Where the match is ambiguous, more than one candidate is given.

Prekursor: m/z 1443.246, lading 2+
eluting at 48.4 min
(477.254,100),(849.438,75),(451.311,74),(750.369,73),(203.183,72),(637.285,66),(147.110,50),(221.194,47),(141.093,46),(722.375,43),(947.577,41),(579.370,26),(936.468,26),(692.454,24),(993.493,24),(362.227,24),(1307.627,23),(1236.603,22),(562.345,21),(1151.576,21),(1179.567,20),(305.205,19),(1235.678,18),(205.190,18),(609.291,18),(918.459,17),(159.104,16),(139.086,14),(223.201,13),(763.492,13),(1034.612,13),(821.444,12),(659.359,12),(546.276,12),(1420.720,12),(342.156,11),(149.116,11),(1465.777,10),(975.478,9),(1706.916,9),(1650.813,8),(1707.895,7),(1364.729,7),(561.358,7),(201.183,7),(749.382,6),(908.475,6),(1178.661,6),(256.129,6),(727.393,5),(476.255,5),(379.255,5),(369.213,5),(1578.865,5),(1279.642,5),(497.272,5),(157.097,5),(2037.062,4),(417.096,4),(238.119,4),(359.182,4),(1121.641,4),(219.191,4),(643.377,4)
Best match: [iTRAQ8plex]-GDC[Carbamidomethyl]IVSGWGALTEGGSSPSALQK[iTRAQ8plex]
Confidence in the match: very high
Chemical formula: C110[13C]14H201N33[15N]2O41S
Intensity explained: 68%
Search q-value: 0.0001
Termini: one end was not made by the enzyme
Residues the ladder does not order: P18-S19
Peak annotations:
* 238.119 = internal PSA-H2O
* 256.129 = internal PSA
* 362.227 = b1+
* 369.213 = internal PSAL
* 451.311 = y1+
* 477.254 = b2+
* 497.272 = internal PSALQ
* 562.345 = y2-NH3+
* 579.370 = y2+
* 609.291 = a3+
* 637.285 = b3+
* 692.454 = y3+
* 722.375 = a4+
* 750.369 = b4+
* 763.492 = y4+
* 821.444 = a5+
* 849.438 = b5+
* 908.475 = a6+
* 918.459 = b6-H2O+
* 936.468 = b6+
* 947.577 = y6+
* 975.478 = b7-H2O+
* 993.493 = b7+
* 1034.612 = y7+
* 1121.641 = y8+
* 1151.576 = a8+
* 1178.661 = y9+
* 1179.567 = b8+
* 1235.678 = y10+
* 1236.603 = b9+
* 1307.627 = b10+
* 1364.729 = y11+
* 1420.720 = b11+
* 1465.777 = y12+
* 1578.865 = y13+
* 1650.813 = b13+
* 1706.916 = y15+
* 2037.062 = y18+

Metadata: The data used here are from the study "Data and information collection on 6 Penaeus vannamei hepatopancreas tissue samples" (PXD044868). Source species: Penaeus vannamei. The sample was digested using trypsin. Mass spectrometer: Q Exactive HF.